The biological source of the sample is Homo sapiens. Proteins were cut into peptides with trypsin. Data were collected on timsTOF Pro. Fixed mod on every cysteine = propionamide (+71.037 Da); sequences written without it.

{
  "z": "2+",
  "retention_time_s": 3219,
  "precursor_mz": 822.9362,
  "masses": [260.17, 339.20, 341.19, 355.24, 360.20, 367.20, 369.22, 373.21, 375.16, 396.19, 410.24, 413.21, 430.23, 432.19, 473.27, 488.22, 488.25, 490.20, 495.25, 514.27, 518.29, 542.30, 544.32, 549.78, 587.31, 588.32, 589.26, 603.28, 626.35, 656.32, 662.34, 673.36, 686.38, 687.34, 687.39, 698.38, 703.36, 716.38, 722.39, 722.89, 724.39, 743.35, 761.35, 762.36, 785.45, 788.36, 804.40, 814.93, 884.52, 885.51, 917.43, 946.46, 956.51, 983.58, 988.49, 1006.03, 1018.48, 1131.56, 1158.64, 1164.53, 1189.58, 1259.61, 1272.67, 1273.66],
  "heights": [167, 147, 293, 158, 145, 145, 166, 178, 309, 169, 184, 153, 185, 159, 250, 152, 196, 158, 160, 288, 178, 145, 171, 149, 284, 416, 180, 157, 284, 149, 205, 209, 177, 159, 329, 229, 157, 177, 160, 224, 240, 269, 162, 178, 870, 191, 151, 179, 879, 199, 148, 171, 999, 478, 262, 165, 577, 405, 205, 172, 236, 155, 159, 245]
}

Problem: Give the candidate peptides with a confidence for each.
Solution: GTLTDCVVVVNPQTK (prob. 0.99)

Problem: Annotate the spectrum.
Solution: {"b4": 373.21, "y4": 473.27, "int. DCVV": 488.22, "int. TDCV": 490.20, "y5": 587.31, "y6": 686.38, "y12 2+": 687.34, "b7-H2O": 743.35, "b7": 761.35, "y7": 785.45, "y8": 884.52, "y9": 983.58, "y11": 1272.67}